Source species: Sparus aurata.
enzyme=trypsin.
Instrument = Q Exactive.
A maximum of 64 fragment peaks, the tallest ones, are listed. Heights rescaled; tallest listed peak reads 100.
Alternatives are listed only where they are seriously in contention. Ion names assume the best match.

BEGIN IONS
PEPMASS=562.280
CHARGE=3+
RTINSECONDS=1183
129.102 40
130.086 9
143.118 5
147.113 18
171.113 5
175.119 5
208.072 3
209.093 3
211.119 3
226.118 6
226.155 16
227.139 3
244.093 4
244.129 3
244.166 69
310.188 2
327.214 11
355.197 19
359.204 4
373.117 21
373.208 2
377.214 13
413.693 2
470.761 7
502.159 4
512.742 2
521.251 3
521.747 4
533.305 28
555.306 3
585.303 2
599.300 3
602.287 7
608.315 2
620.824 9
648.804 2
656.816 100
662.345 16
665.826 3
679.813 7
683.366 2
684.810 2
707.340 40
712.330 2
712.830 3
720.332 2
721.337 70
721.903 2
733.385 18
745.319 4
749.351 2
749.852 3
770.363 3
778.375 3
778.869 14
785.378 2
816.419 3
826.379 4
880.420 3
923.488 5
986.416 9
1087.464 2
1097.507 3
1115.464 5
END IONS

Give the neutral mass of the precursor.
Multiplying (m/z − 1.00728) by 3 gives a neutral mass of 1683.818 Da.

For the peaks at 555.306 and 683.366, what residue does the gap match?
The peaks are 128.060 apart, matching glutamine (Q) with residue mass 128.059.

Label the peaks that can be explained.
- 147.11: y1
- 244.17: y2
- 373.21: y3
- 745.32: y6
- 679.81: y11^2
- 171.11: b2
- 327.21: b3
- 555.31: b5
- 683.37: b6
- 470.76: b8^2
- 599.30: b10^2
- 656.82: b11^2
- 721.34: b12^2
- 129.10: y1-H2O
- 130.09: y1-NH3
- 226.16: y2-H2O
- 227.14: y2-NH3
- 355.20: y3-H2O
- 749.35: y12-NH3^2
- 310.19: b3-NH3
- 923.49: b8-NH3
- 712.33: b12-H2O^2
- 712.83: b12-NH3^2
- 143.12: a2
- 373.12: int(PC(cam)D)
- 502.16: int(PC(cam)DE)
- 749.85: y12-NH3^2 iso1

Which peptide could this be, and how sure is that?
- VARPMQTRPC(cam)DEPK: very strong

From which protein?
Flavin-containing monooxygenase (LOC115591440, A0A671V279), residues 495 to 508.